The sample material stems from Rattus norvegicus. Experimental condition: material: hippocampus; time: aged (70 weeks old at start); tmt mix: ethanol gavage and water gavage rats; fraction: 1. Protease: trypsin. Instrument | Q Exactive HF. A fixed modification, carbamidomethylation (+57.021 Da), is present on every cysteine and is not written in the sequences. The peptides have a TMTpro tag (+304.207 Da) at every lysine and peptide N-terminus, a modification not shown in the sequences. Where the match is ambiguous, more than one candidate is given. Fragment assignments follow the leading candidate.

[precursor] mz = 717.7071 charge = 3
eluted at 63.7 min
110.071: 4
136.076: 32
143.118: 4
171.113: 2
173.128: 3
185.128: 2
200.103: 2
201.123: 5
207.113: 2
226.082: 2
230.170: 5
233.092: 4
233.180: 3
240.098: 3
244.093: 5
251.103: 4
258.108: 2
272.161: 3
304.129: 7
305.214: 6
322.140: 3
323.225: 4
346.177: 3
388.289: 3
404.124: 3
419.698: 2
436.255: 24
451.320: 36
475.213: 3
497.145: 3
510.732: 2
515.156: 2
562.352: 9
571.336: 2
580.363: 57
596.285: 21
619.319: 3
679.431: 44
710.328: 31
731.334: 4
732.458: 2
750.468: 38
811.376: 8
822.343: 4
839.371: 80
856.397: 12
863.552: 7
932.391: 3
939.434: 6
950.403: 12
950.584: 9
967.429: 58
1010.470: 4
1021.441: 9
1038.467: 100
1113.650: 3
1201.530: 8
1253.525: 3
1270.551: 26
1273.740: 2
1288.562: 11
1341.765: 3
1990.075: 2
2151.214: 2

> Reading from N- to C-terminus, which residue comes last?
Lysine (K).

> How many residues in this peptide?
Peptide length = 13 residues.

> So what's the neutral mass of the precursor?
From (m/z − 1.00728) × 3 we get 2150.099 Da.

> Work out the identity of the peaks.
451.320 = y1 +K | 580.363 = y2 +E | 679.431 = y3 +V | 750.468 = y4 +A | 863.552 = y5 +L | 950.584 = y6 +S | 1113.650 = y7 +Y | 436.255 = b1 +M | 596.285 = b2 +C | 710.328 = b3 +N | 839.371 = b4 +E | 967.429 = b5 +Q | 1038.467 = b6 +A | 1201.530 = b7 +Y | 1288.562 = b8 +S | 562.352 = y2-H2O | 732.458 = y4-H2O | 822.343 = b4-NH3 | 950.403 = b5-NH3 | 1021.441 = b6-NH3 | 1270.551 = b8-H2O | 811.376 = a4 | 939.434 = a5 | 1010.470 = a6 | 143.118 = internal-AV-CO | 171.113 = internal-AV | 173.128 = internal-SL-CO | 185.128 = internal-LA | 200.103 = internal-QA | 201.123 = internal-SL | 226.082 = internal-NE-H2O | 233.092 = internal-YS-H2O | 240.098 = internal-EQ-H2O | 244.093 = internal-NE | 251.103 = internal-YS | 258.108 = internal-EQ | 272.161 = internal-SLA | 304.129 = internal-AYS-H2O | 322.140 = internal-AYS | 404.124 = internal-CNE | 136.076 = immonium Y | 305.214 = tag ion

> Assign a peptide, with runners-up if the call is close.
MCNEQAYSLAVEK - very strong